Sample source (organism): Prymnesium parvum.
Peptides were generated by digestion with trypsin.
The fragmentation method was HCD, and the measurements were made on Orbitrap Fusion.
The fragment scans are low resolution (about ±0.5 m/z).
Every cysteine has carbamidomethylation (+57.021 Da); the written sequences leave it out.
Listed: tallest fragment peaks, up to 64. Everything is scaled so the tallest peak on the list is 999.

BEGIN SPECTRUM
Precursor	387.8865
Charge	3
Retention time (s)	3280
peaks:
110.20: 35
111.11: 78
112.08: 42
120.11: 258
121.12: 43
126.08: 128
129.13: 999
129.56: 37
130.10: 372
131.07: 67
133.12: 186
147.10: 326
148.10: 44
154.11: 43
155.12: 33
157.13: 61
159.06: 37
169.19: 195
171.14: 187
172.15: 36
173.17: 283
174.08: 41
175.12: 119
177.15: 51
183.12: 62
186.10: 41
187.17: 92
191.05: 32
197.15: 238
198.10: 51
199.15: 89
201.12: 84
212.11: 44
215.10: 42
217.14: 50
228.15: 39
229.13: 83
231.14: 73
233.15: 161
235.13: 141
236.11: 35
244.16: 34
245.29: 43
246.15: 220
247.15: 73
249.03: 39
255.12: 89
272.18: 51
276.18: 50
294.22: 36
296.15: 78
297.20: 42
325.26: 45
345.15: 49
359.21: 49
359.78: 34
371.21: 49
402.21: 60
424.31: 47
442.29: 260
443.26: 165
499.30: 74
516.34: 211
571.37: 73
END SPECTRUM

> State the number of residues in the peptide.
A total of 10 residues.

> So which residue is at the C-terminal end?
Residue: lysine (K).

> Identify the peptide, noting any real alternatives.
ESIDFKPVVK
P(correct): 99%

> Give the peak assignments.
120.11: immonium F, 129.13: y1-H2O, 147.10: y1, 173.17: y3^2+, 199.15: b2-H2O, 217.14: b2, 229.13: y2-NH3, 246.15: y2, 442.29: y4

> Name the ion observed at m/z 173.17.
m/z 173.17 is due to y3^2+, that is, the last 3 residues (VVK), charge 2+.

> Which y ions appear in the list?
y1, y2, y3 and y4.

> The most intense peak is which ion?
Peak m/z 129.13 -> y1-H2O: the last residue (K), charge 1+ after loss of water.

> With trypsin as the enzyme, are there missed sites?
No site was missed.